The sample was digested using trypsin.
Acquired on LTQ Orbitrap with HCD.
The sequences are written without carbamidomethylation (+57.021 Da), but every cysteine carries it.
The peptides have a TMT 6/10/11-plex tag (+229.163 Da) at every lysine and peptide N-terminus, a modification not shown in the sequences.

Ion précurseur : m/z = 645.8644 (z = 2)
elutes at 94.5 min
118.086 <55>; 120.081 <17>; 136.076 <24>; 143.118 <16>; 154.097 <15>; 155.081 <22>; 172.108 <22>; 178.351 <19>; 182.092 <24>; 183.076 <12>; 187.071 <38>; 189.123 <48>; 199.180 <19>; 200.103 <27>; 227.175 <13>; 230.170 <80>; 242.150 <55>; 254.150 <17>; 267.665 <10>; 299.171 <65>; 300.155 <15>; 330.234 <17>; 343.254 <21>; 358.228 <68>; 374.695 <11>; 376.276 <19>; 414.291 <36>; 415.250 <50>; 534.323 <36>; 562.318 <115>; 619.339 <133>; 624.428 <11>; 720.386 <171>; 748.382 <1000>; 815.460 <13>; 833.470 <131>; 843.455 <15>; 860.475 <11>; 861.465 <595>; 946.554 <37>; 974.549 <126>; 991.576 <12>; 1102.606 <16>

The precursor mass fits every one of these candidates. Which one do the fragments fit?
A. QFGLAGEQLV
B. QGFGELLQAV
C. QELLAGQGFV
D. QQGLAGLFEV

B.

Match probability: 99%
Peak identities:
m/z 118.086: y1
m/z 189.123: y2
m/z 358.228: b1
m/z 415.250: b2
m/z 562.318: b3
m/z 619.339: b4
m/z 748.382: b5
m/z 861.465: b6
m/z 974.549: b7
m/z 1102.606: b8
m/z 299.171: y3-H2O
m/z 300.155: y3-NH3
m/z 843.455: b6-H2O
m/z 330.234: a1
m/z 534.323: a3
m/z 720.386: a5
m/z 833.470: a6
m/z 946.554: a7
m/z 172.108: internal QA-CO
m/z 187.071: internal GE
m/z 199.180: internal LL-CO
m/z 200.103: internal QA
m/z 227.175: internal LL
m/z 242.150: internal LQ
m/z 120.081: F immonium
m/z 230.170: whole tag